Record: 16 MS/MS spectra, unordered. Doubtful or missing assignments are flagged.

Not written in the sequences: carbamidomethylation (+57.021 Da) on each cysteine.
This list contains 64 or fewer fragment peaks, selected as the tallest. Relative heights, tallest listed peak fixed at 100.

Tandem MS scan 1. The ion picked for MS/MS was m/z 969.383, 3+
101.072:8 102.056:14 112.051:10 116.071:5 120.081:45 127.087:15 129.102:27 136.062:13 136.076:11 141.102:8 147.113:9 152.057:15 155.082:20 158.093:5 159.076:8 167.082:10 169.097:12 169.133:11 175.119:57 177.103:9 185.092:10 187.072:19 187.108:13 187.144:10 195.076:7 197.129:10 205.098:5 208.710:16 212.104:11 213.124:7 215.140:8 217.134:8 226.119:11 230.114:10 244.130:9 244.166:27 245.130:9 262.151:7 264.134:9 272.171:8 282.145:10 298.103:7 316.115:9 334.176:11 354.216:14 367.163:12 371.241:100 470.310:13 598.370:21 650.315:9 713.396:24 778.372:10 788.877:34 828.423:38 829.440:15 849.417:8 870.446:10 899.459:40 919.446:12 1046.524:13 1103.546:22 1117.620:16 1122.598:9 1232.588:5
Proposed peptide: GPPSES(+79.97)LGAAS(+79.97)EDEGEEGFADDQVPVR at M+1 (prob. 60%); alternatively GPPS(+79.97)ESLGAAS(+79.97)EDEGEEGFADDQVPVR at M+1 (prob. 40%)
Protein: DNA replication licensing factor MCM6 (NCU05194, Q7S9D8)
Precursor neutral mass: 2905.127 Da (M+1 peak)
Ions assigned, taking the likeliest candidate: 175.119 = y1; 371.241 = y3; 470.310 = y4; 598.370 = y5; 713.396 = y6; 828.423 = y7; 899.459 = y8; 1046.524 = y9; 1103.546 = y10; 1232.588 = y11; 155.082 = b2; 158.093 = y1-NH3; 354.216 = y3-NH3; 650.315 = b7-H3PO4; 778.372 = b9-H3PO4; 849.417 = b10-H3PO4; 127.087 = a2; 159.076 = int. EG-CO; 167.082 = int. PS-H2O; 169.133 = int. VP-CO; 177.103 = int. GF-CO; 185.092 = int. PS; 187.072 = int. EG; 197.129 = int. VP; 205.098 = int. GF; 264.134 = int. PPS-H2O; 282.145 = int. PPS; 298.103 = int. EGE-H2O; 316.115 = int. EGE; 101.072 = imm. Q; 102.056 = imm. E; 120.081 = imm. F

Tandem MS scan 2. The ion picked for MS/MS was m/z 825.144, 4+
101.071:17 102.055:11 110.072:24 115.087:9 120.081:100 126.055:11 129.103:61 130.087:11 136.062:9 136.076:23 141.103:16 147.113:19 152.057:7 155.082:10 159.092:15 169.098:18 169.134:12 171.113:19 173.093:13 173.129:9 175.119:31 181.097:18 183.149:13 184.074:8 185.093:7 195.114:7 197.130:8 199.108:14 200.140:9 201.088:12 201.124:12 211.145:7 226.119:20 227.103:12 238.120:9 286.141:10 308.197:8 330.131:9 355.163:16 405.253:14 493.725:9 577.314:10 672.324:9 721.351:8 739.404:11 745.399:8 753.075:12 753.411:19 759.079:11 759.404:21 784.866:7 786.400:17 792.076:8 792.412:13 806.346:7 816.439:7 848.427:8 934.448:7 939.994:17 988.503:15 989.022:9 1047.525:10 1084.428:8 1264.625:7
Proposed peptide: AGPAS(+79.97)PGNDGPTFAPPPLPAGWIAQWDNASKK at M+2 (prob. 45%); alternatively AGPASPGNDGPT(+79.97)FAPPPLPAGWIAQWDNASKK at M+2 (prob. 10%); alternatively AGPAS(+79.97)PGN(+0.98)DGPTFAPPPLPAGWIAQWDNASKK at M+1 (prob. 5%); alternatively other (prob. 40%)
Precursor neutral mass: 3296.547 Da (M+2 peak)
Ions assigned, taking the likeliest candidate: 147.113 = y1; 848.427 = y7; 1047.525 = y9; 786.400 = y14^2+; 939.994 = y17^2+; 226.119 = b3; 129.103 = y1-H2O; 130.087 = y1-NH3; 806.346 = b10-H3PO4; 101.071 = a2; 308.197 = int. PPL; 405.253 = int. PPPL; 120.081 = imm. F; 159.092 = imm. W

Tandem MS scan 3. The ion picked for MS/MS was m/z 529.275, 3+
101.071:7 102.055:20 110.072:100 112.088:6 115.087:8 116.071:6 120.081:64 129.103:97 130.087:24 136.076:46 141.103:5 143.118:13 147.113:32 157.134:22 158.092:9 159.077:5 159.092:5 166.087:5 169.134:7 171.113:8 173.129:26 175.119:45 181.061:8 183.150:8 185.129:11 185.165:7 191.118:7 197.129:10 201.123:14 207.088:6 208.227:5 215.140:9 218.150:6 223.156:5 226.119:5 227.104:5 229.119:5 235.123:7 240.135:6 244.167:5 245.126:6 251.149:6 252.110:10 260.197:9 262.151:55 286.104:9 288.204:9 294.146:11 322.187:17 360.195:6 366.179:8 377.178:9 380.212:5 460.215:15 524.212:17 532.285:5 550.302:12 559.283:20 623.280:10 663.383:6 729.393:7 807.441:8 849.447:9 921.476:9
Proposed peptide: LAHLDLEGLVM(+15.99)DSR at M+1 (prob. 99%)
Intensity explained: 43%
Protein: Argininosuccinate synthase (arg-1, V5IPG7)
Precursor neutral mass: 1584.803 Da (M+1 peak)
Ions assigned: 175.119 = y1; 262.151 = y2; 377.178 = y3; 524.212 = y4; 623.280 = y5; 185.129 = b2; 322.187 = b3; 550.302 = b5; 663.383 = b6; 849.447 = b8; 158.092 = y1-NH3; 245.126 = y2-NH3; 460.215 = y4-CH4SO; 559.283 = y5-CH4SO; 729.393 = y7-CH4SO; 532.285 = b5-H2O; 157.134 = a2; 360.195 = int. LVM(+15.99); 366.179 = int. HLD; 102.055 = imm. E; 110.072 = imm. H; 112.088 = imm. R-NH3

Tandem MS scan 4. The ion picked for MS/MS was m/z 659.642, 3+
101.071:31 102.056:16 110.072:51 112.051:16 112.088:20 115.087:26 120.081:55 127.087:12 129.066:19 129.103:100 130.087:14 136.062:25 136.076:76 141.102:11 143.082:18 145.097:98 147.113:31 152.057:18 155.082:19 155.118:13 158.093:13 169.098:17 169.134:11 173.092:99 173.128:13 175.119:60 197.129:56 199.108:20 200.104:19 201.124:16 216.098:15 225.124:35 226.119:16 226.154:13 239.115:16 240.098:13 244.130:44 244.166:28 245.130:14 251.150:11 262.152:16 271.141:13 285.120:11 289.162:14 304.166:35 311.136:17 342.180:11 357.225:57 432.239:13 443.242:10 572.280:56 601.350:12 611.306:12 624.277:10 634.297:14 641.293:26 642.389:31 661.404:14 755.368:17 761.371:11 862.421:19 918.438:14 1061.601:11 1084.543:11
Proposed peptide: QQQQQDLAAAGATAAMMSR (prob. 40%); alternatively HLFHYGYQPAIY(+79.97)YPK (prob. 15%); alternatively other (prob. 45%)
Precursor neutral mass: 1975.904 Da
Ions assigned, taking the likeliest candidate: 175.119 = y1; 262.152 = y2; 611.306 = y13^2+; 641.293 = b5; 158.093 = y1-NH3; 239.115 = b2-H2O; 240.098 = b2-NH3; 624.277 = b5-NH3; 101.071 = a1; 112.088 = imm. R-NH3

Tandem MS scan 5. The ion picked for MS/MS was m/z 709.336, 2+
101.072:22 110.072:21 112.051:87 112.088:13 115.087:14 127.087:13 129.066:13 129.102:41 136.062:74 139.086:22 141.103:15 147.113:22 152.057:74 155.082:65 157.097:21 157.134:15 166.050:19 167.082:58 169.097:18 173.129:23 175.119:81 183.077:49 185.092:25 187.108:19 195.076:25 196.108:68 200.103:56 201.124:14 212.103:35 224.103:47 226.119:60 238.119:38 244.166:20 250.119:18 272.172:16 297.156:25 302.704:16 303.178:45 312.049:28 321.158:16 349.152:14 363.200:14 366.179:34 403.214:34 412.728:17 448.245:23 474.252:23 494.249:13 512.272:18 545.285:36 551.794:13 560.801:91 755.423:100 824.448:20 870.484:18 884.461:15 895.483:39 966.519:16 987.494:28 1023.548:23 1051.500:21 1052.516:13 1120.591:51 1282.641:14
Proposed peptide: AQPGAAS(+79.97)PIAAPMR (prob. 99%)
Intensity explained: 39%
Protein: Ser/Thr protein phosphatase (NCU00665, Q7SHY7)
Precursor neutral mass: 1416.657 Da
Ions assigned: 175.119 = y1; 403.214 = y3; 474.252 = y4; 545.285 = y5; 755.423 = y7; 200.103 = b2; 297.156 = b3; 824.448 = y8-H3PO4; 412.728 = y8-H3PO4^2+; 895.483 = y9-H3PO4; 448.245 = y9-H3PO4^2+; 966.519 = y10-H3PO4; 1023.548 = y11-H3PO4; 512.272 = y11-H3PO4^2+; 1120.591 = y12-H3PO4; 560.801 = y12-H3PO4^2+; 183.077 = b2-NH3; 226.119 = int. PGA; 101.072 = imm. Q; 112.088 = imm. R-NH3

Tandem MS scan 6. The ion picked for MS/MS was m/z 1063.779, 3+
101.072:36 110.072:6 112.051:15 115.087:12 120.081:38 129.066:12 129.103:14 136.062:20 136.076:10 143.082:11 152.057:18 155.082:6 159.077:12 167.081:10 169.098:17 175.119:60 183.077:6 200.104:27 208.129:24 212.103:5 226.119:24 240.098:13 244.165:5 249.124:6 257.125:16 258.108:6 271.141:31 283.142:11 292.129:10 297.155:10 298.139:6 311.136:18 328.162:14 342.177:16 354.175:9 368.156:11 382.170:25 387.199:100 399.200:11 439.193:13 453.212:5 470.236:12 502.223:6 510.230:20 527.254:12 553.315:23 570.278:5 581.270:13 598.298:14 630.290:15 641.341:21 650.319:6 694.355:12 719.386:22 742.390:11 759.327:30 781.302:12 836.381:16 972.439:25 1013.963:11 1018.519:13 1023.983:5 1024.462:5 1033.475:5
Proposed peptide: AAQAQGAPMTPGAMNVSQS(+79.97)S(+79.97)GINVEQDPDR at M+2 (prob. 25%); alternatively AAQAQGAPMTPGAMNVS(+79.97)QSS(+79.97)GINVEQDPDR at M+2 (prob. 15%); alternatively AAQAQGAPMT(+79.97)PGAMNVSQSS(+79.97)GINVEQDPDR at M+2 (prob. 15%); alternatively AAQAQGAPMT(+79.97)PGAMNVSQS(+79.97)SGINVEQDPDR at M+2 (prob. 15%); alternatively other (prob. 30%)
Precursor neutral mass: 3188.315 Da (M+2 peak)
Ions assigned, taking the likeliest candidate: 175.119 = y1; 387.199 = y3; 502.223 = y4; 630.290 = y5; 759.327 = y6; 972.439 = y8; 143.082 = b2; 271.141 = b3; 342.177 = b4; 470.236 = b5; 527.254 = b6; 598.298 = b7; 453.212 = b5-NH3; 510.230 = b6-NH3; 581.270 = b7-NH3; 115.087 = a2; 226.119 = int. GAP; 257.125 = int. AQG; 328.162 = int. QAQ; 354.175 = int. QGAP; 399.200 = int. AQAQ; 101.072 = imm. Q

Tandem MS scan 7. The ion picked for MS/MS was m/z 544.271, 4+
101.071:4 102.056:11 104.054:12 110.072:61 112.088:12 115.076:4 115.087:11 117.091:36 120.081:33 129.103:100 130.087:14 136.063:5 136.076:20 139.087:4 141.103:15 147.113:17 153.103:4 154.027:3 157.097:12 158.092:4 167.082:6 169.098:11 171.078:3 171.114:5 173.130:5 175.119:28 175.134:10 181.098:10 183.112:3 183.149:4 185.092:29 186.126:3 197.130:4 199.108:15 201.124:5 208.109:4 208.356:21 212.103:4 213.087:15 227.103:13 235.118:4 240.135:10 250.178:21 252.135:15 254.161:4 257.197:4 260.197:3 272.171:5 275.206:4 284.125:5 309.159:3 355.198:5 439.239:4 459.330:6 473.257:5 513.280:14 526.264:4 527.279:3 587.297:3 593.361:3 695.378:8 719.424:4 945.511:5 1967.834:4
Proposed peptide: SPT(+79.97)PAPEKKPDPEMEALKK at M+1 (prob. 60%); alternatively S(+79.97)PTPAPEKKPDPEMEALKK at M+1 (prob. 30%)
Protein: Ubiquitin-like domain-containing protein (NCU04650, V5IL90)
Precursor neutral mass: 2173.055 Da (M+1 peak)
Ions assigned, taking the likeliest candidate: 147.113 = y1; 275.206 = y2; 459.330 = y4; 945.511 = y8; 473.257 = y8^2+; 185.092 = b2; 129.103 = y1-H2O; 130.087 = y1-NH3; 257.197 = y2-H2O; 167.082 = b2-H2O; 157.097 = a2; 102.056 = imm. E; 104.054 = imm. M

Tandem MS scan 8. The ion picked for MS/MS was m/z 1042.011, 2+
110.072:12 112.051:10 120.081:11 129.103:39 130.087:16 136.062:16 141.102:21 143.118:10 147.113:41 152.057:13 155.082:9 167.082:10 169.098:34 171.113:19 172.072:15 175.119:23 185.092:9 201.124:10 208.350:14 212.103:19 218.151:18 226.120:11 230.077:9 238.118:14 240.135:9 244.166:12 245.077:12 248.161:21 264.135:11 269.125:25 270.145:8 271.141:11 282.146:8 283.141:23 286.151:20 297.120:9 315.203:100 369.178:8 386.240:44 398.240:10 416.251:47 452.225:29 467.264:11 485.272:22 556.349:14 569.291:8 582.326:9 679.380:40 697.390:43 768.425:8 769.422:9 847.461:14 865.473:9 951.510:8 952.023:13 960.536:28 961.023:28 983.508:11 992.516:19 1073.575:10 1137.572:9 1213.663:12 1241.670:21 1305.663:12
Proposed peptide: ERPSPPAGM(+15.99)VVPAPPS(+79.97)PATK at M+1 (prob. 85%); alternatively ERPS(+79.97)PPAGM(+15.99)VVPAPPSPATK at M+1 (prob. 5%)
Intensity explained: 38%
Protein: Uncharacterized protein (NCU02972, Q1K949)
Precursor neutral mass: 2082.007 Da (M+1 peak)
Ions assigned, taking the likeliest candidate: 147.113 = y1; 248.161 = y2; 416.251 = y4; 286.151 = b2; 1137.572 = b11; 569.291 = b11^2+; 1305.663 = b13; 129.103 = y1-H2O; 130.087 = y1-NH3; 398.240 = y4-H2O; 485.272 = y5-H3PO4; 582.326 = y6-H3PO4; 679.380 = y7-H3PO4; 847.461 = y9-H3PO4; 269.125 = b2-NH3; 452.225 = b4-H2O; 1073.575 = b11-CH4SO; 1241.670 = b13-CH4SO; 992.516 = prec-H3PO4^2+; 226.120 = int. PAG; 264.135 = int. PSP-H2O; 270.145 = int. PAT; 282.146 = int. PSP

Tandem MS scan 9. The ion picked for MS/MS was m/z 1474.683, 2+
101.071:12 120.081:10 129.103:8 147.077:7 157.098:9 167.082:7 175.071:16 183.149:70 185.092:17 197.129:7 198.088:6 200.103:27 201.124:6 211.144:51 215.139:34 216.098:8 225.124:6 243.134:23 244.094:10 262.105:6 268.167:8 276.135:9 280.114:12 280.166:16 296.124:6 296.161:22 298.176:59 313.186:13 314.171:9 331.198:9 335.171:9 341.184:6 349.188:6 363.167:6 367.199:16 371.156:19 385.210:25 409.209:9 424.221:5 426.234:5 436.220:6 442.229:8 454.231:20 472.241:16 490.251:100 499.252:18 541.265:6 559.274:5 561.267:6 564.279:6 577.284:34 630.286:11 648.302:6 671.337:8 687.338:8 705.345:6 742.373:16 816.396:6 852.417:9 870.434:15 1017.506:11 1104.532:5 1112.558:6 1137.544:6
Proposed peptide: EIAQPTGDKTAAQFSVS(+79.97)PSTFQSPISSS (prob. 70%); alternatively EIAQPTGDKTAAQFS(+79.97)VSPSTFQSPISSS (prob. 20%)
Protein: 2-oxoglutarate reductase (NCU01439, Q7RWH3)
Precursor neutral mass: 2947.351 Da
Ions assigned, taking the likeliest candidate: 280.114 = y3; 490.251 = y5; 577.284 = y6; 705.345 = y7; 852.417 = y8; 1137.544 = y11; 243.134 = b2; 314.171 = b3; 442.229 = b4; 1112.558 = b11; 175.071 = y2-H2O; 262.105 = y3-H2O; 472.241 = y5-H2O; 559.274 = y6-H2O; 687.338 = y7-H2O; 225.124 = b2-H2O; 296.161 = b3-H2O; 424.221 = b4-H2O; 215.139 = a2; 280.166 = int. SPI-H2O; 298.176 = int. SPI; 313.186 = int. IAQ; 363.167 = int. QFS; 371.156 = int. PTGD; 385.210 = int. SPIS; 426.234 = int. QSPI; 499.252 = int. PTGDK; 561.267 = int. PSTFQ; 648.302 = int. PSTFQS; 101.071 = imm. Q; 120.081 = imm. F

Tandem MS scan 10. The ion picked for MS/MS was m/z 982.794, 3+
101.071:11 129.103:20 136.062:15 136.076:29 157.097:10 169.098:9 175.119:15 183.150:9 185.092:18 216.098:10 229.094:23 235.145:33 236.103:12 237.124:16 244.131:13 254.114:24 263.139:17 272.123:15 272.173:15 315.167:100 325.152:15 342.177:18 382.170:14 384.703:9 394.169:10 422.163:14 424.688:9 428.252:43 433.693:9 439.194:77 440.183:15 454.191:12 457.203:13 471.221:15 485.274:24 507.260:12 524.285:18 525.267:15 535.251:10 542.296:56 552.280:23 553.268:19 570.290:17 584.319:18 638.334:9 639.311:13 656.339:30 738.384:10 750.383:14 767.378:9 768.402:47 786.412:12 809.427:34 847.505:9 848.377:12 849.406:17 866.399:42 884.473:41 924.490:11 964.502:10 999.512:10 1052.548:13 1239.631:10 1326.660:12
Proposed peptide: YVTSNS(+79.97)PTSPTTVQQHAQQPQPSQPR at M+2 (prob. 25%); alternatively YVTSNSPTS(+79.97)PTTVQQHAQQPQPSQPR at M+2 (prob. 10%); alternatively YVTS(+79.97)NSPTSPTTVQQHAQQPQPSQPR at M+2 (prob. 5%); alternatively other (prob. 60%)
Precursor neutral mass: 2945.360 Da (M+2 peak)
Ions assigned, taking the likeliest candidate: 175.119 = y1; 272.173 = y2; 244.131 = y4^2+; 584.319 = y5; 809.427 = y7; 964.502 = y17^2+; 263.139 = b2; 999.512 = y18-NH3^2+; 235.145 = a2; 101.071 = imm. Q; 136.076 = imm. Y

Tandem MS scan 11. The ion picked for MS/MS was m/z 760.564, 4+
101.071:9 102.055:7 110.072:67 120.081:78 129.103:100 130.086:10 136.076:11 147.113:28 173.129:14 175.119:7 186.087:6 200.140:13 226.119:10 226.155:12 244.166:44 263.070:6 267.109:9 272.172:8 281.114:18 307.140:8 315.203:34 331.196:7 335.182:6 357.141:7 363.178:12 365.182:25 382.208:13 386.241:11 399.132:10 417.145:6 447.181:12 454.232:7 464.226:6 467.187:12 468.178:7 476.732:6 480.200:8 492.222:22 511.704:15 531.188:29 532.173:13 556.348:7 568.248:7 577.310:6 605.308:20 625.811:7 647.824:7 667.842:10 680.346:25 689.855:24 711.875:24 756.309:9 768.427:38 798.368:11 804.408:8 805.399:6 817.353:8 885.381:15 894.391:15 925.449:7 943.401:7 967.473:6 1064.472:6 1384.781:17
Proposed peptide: QGTM(+15.99)DPGAHELPGS(+79.97)DTEDHYSDAISSPK at M+1 (prob. 55%); alternatively QGTM(+15.99)DPGAHELPGSDT(+79.97)EDHYSDAISSPK at M+1 (prob. 25%); alternatively QGT(+79.97)M(+15.99)DPGAHELPGSDTEDHYSDAISSPK at M+1 (prob. 5%)
Protein: Uncharacterized protein (NCU02809, Q7SEK5)
Precursor neutral mass: 3038.227 Da (M+1 peak)
Ions assigned, taking the likeliest candidate: 147.113 = y1; 244.166 = y2; 331.196 = y3; 804.408 = y8; 967.473 = y9; 186.087 = b2; 129.103 = y1-H2O; 130.086 = y1-NH3; 226.155 = y2-H2O; 817.353 = y15-H3PO4^2+; 894.391 = y17-H3PO4^2+; 417.145 = b4-NH3; 531.188 = b5-H2O; 532.173 = b5-NH3; 447.181 = b9-H2O^2+; 511.704 = b10-H2O^2+; 568.248 = b11-H2O^2+; 101.071 = a1; 226.119 = int. PGA; 363.178 = int. PGAH; 492.222 = int. PGAHE; 605.308 = int. PGAHEL; 102.055 = imm. E; 110.072 = imm. H; 136.076 = imm. Y

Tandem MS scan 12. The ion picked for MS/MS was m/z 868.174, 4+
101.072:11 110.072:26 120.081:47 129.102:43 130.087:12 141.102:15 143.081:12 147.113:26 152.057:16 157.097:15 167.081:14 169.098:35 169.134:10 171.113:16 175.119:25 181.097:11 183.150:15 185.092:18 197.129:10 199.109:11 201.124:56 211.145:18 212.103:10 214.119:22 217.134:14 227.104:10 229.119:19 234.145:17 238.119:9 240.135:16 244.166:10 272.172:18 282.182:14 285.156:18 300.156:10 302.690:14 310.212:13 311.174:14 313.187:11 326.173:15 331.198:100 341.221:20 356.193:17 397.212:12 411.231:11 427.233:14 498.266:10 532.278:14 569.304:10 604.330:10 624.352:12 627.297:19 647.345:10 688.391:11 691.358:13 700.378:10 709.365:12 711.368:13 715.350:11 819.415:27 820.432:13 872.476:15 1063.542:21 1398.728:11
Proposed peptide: DLPALETDLGSGAIDSSALIS(+79.97)PTTPFSQSSVPSK at M+1 (prob. 25%); alternatively DLPALET(+79.97)DLGSGAIDSSALISPTTPFSQSSVPSK at M+1 (prob. 20%); alternatively DLPALETDLGS(+79.97)GAIDSSALISPTTPFSQSSVPSK at M+1 (prob. 15%); alternatively DLPALETDLGSGAIDS(+79.97)SALISPTTPFSQSSVPSK at M+1 (prob. 10%); alternatively other (prob. 30%)
Precursor neutral mass: 3468.667 Da (M+1 peak)
Ions assigned, taking the likeliest candidate: 147.113 = y1; 234.145 = y2; 331.198 = y3; 604.330 = y6; 819.415 = y8; 1063.542 = y10; 532.278 = y10^2+; 229.119 = b2; 326.173 = b3; 397.212 = b4; 129.102 = y1-H2O; 130.087 = y1-NH3; 313.187 = y3-H2O; 157.097 = y3-H2O^2+; 201.124 = a2; 282.182 = int. LPA; 300.156 = int. AID; 627.297 = int. PALETD; 101.072 = imm. Q; 120.081 = imm. F

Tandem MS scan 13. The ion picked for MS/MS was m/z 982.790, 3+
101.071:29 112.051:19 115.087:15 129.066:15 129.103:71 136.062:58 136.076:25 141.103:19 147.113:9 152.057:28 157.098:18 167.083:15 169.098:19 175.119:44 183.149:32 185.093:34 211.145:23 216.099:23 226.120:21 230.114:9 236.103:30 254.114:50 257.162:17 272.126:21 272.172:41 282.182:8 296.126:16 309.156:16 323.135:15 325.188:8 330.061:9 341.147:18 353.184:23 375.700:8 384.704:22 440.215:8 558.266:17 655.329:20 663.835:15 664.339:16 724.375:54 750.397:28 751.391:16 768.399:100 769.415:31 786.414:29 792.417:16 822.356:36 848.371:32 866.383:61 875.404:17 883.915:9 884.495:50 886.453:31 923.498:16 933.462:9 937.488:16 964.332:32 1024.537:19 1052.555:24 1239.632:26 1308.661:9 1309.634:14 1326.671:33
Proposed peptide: KPLAQQQETSQSPSSVAGGVPLS(+79.97)GT(+79.97)SSR at M+2 (prob. 20%); alternatively KPLAQQQETSQSPSSVAGGVPLS(+79.97)GTSS(+79.97)R at M+2 (prob. 15%); alternatively KPLAQQQETSQSPSSVAGGVPLS(+79.97)GTS(+79.97)SR at M+2 (prob. 10%); alternatively other (prob. 55%)
Precursor neutral mass: 2945.348 Da (M+2 peak)
Ions assigned, taking the likeliest candidate: 175.119 = y1; 923.498 = b8; 1024.537 = b9; 1239.632 = b11; 1326.671 = b12; 663.835 = b12^2+; 866.383 = y8-H3PO4; 325.188 = b6-NH3^2+; 1308.661 = b12-H2O; 1309.634 = b12-NH3; 655.329 = b12-NH3^2+; 101.071 = imm. Q; 664.339 = b12^2+ iso1

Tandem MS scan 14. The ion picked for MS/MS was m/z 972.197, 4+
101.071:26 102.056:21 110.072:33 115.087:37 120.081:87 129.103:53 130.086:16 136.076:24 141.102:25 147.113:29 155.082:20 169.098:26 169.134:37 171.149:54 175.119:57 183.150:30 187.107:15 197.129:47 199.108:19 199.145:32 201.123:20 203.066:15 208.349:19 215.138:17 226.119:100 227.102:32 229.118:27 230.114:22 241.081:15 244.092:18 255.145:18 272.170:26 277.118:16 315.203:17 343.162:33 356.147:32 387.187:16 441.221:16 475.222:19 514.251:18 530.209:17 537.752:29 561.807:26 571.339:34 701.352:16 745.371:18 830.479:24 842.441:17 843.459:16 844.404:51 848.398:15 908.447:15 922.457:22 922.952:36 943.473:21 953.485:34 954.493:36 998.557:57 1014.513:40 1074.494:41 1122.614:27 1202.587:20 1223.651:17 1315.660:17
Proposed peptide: VVEEAET(+79.97)PAHEEKAEAPVVEEVEASAPEESNIEEK at M+1 (prob. 60%); alternatively other (prob. 40%)
Precursor neutral mass: 3884.759 Da (M+1 peak)
Ions assigned: 147.113 = y1; 848.398 = y7; 1074.494 = y9; 537.752 = y9^2+; 199.145 = b2; 129.103 = y1-H2O; 130.086 = y1-NH3; 387.187 = y3-H2O; 701.352 = y6-H2O; 908.447 = b9-H3PO4; 171.149 = a2; 102.056 = imm. E; 110.072 = imm. H

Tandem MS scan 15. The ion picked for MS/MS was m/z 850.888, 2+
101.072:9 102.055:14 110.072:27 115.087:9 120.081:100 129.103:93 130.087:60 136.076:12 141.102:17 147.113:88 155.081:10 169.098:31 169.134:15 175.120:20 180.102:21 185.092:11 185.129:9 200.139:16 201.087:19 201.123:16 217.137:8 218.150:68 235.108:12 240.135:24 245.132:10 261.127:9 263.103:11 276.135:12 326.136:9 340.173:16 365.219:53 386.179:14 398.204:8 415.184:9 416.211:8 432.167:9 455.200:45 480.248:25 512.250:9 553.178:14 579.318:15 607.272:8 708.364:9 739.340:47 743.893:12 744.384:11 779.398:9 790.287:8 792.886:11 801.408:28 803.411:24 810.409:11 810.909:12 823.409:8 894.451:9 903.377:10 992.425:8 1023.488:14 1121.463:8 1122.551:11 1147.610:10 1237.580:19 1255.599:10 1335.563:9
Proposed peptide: DNRS(+79.97)PASLAEVDFAK at M+1 (prob. 99%)
Intensity explained: 71%
Protein: UBA/TS-N domain-containing protein (NCU03622, Q1K7R1)
Precursor neutral mass: 1699.761 Da (M+1 peak)
Ions assigned: 147.113 = y1; 218.150 = y2; 365.219 = y3; 480.248 = y4; 579.318 = y5; 708.364 = y6; 779.398 = y7; 1147.610 = y11; 792.886 = y14^2+; 386.179 = b3; 553.178 = b4; 992.425 = b9; 1121.463 = b10; 1335.563 = b12; 129.103 = y1-H2O; 130.087 = y1-NH3; 200.139 = y2-H2O; 201.123 = y2-NH3; 743.893 = y14-H3PO4^2+; 455.200 = b4-H3PO4; 790.287 = b7-H2O; 823.409 = b8-H3PO4; 903.377 = b8-H2O; 894.451 = b9-H3PO4; 1023.488 = b10-H3PO4; 512.250 = b10-H3PO4^2+; 1122.551 = b11-H3PO4; 1237.580 = b12-H3PO4; 801.408 = prec-H3PO4^2+; 141.102 = int. PA-CO; 169.098 = int. PA; 185.129 = int. LA; 201.087 = int. AE; 235.108 = int. DF-CO; 263.103 = int. DF; 415.184 = int. AEVD; 102.055 = imm. E; 120.081 = imm. F

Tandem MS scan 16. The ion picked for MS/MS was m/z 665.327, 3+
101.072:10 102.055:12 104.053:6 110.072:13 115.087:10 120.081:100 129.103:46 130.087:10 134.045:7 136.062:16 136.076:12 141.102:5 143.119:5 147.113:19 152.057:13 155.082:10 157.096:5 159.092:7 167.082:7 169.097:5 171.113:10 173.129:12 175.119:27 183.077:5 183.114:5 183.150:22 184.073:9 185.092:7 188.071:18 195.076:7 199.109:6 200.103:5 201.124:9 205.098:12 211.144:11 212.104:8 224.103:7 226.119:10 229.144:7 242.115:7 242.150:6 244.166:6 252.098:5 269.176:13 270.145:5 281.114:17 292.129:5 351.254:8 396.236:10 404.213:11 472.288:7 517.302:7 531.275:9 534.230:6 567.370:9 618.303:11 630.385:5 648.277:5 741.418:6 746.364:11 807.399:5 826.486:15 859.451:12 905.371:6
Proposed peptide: RAVS(+79.97)PGMGSPILQSPMQR at M+2 (prob. 55%); alternatively RAVSPGMGS(+79.97)PILQSPMQR at M+2 (prob. 30%); alternatively other (prob. 15%)
Protein: Uncharacterized protein (NCU04824, Q7S6L1)
Precursor neutral mass: 1992.959 Da (M+2 peak)
Ions assigned, taking the likeliest candidate: 175.119 = y1; 531.275 = y4; 618.303 = y5; 746.364 = y6; 859.451 = y7; 648.277 = b6; 396.236 = b4-H3PO4; 905.371 = b9-H2O; 101.072 = imm. Q; 104.053 = imm. M

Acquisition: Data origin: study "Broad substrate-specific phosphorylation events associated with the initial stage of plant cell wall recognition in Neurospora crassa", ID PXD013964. The origin of the sample is Neurospora crassa. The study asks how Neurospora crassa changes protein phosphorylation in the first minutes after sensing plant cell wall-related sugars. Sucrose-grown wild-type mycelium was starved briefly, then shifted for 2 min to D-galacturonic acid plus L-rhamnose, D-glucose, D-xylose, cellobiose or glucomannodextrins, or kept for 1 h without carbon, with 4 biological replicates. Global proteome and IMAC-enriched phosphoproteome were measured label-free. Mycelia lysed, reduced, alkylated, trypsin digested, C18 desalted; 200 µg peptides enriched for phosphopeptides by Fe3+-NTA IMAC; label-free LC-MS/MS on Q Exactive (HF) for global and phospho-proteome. The peptides result from digestion with trypsin.